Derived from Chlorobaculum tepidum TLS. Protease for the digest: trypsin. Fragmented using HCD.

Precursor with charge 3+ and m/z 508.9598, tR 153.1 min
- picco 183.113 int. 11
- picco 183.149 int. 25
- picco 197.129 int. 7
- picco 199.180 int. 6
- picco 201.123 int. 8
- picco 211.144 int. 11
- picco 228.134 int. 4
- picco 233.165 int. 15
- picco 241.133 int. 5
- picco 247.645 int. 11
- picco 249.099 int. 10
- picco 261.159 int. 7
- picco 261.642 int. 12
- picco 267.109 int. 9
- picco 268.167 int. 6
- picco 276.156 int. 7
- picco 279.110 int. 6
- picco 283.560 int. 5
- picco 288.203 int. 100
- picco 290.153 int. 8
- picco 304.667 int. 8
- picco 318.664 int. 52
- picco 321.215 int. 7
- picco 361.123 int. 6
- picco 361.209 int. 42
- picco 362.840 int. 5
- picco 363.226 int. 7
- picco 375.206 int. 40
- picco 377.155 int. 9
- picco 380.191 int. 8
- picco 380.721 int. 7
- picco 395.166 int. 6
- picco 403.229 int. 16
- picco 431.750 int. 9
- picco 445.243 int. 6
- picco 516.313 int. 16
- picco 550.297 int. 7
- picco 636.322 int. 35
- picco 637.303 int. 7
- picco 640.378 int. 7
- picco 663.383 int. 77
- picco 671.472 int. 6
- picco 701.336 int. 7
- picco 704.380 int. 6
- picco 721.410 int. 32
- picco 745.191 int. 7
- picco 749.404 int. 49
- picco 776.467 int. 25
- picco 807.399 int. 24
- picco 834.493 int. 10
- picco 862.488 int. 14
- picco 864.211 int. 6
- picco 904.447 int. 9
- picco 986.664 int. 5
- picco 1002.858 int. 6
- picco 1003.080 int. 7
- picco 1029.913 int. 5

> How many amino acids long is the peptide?
13 residues in total.

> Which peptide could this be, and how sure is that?
IRDHGGLIFIDLR - confident

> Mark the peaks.
228.134 = int(GGL) | 233.165 = int(IF-CO) | 261.159 = int(IF) | 261.642 = b4²⁺ | 288.203 = y2 | 290.153 = b5²⁺ | 318.664 = b6²⁺ | 375.206 = b7²⁺ | 403.229 = y3 | 431.750 = b8²⁺ | 516.313 = y4 | 636.322 = b6 | 663.383 = y5 | 721.410 = a7 | 749.404 = b7 | 776.467 = y6 | 834.493 = a8 | 862.488 = b8

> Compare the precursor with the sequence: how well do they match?
We calculate m/z 508.9597, so the error is +0.2 ppm.

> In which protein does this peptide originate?
Aspartate--tRNA(Asp/Asn) ligase (aspS, Q8KCT7), residues 41 to 53.